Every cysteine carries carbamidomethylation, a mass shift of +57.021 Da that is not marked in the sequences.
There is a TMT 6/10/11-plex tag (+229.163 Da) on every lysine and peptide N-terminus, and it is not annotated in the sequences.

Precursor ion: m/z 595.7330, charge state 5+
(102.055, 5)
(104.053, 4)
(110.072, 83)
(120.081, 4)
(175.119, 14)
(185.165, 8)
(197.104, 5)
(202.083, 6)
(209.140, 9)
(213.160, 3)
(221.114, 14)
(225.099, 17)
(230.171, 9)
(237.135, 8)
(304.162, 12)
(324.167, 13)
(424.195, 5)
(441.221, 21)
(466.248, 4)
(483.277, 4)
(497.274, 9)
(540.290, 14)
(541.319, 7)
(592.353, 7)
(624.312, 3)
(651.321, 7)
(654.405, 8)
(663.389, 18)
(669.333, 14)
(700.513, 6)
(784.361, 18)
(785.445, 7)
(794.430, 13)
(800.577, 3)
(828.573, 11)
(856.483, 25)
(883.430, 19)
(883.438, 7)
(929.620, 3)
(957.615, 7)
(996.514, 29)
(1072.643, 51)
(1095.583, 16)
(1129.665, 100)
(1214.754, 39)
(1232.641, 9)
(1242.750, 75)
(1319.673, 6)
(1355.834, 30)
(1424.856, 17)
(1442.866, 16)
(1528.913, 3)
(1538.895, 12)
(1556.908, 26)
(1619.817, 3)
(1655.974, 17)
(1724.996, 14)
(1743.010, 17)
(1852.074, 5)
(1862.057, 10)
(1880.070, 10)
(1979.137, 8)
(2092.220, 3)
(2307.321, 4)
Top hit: KLQEDGLLSNVSHVIVDEVHER
How sure: secure
Alternatives: -
PTMs: only the fixed ones
Calculated mass: 2973.6289 Da
From protein: ATP-dependent RNA helicase DHX29 (DHX29, Q7Z478)
Residues: 686-707
Measured neutral mass: 2973.629 Da
Matched peaks: 102.06: imm. E, 110.07: imm. H, 175.12: y1+, 185.17: int VI-CO, 197.10: int SH-CO, 202.08: int SN, 209.14: int HV-CO, 213.16: int VI, 221.11: y3++, 225.10: int SH, 230.17: cleaved tag, 237.14: int HV, 304.16: y2+, 324.17: int VSH, 424.20: y3-NH3+, 441.22: y3+, 540.29: y4+, 651.32: y5-H2O+, 669.33: y5+, 700.51: b2+, 784.36: y6+, 800.58: a3+, 828.57: b3+, 883.43: y7+, 929.62: a4+, 957.62: b4+, 996.51: y8+, 1072.64: b5+, 1095.58: y9+, 1129.67: b6+, 1214.75: a7+, 1232.64: y10+, 1242.75: b7+, 1319.67: y11+, 1355.83: b8+, 1424.86: b9-H2O+, 1442.87: b9+, 1528.91: a10+, 1538.90: b10-H2O+, 1556.91: b10+, 1619.82: y14+, 1655.97: b11+, 1725.00: b12-H2O+, 1743.01: b12+, 1852.07: a13+, 1862.06: b13-H2O+, 1880.07: b13+, 1979.14: b14+, 2092.22: b15+

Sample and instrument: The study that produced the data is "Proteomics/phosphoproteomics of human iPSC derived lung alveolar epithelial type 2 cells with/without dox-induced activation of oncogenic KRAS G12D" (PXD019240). The sample under study is from Homo sapiens. Proteolysis: trypsin. Measured on Q Exactive HF-X. Fragments with a clear isotope pattern were recalculated as singly charged ions.